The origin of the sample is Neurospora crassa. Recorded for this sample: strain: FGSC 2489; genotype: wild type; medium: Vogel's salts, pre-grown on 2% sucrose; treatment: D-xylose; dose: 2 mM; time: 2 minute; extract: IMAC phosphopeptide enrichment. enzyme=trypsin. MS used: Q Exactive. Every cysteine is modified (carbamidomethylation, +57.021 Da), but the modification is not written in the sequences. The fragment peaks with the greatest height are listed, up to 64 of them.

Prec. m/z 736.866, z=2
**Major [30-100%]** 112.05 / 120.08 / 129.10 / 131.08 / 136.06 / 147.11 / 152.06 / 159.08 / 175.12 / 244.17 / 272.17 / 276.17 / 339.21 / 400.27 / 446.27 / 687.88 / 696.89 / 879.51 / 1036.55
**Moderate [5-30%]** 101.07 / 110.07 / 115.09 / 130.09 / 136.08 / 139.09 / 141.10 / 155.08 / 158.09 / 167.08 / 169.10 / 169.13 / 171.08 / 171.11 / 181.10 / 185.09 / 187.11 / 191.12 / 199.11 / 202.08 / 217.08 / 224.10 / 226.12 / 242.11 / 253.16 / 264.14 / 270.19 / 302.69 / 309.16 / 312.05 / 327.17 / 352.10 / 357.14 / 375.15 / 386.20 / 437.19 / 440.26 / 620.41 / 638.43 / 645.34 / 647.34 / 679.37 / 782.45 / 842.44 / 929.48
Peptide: LRS[Phospho]PPPPSDIASR, probability 0.90
Protein match: Homeobox domain-containing protein (NCU03070, V5IPF0)
Protein positions: 366-378
Protein's organism: Neurospora crassa
Order taken from the database: L1-R2, P6-D9, I10-S12
Fragment annotation: 175.12 = y1 | 446.27 = y4 | 842.44 = y8 | 1036.55 = y10 | 270.19 = b2 | 437.19 = b3 | 158.09 = y1-NH3 | 253.16 = b2-NH3 | 339.21 = b3-H3PO4 | 929.48 = b9-H3PO4 | 687.88 = prec-H3PO4++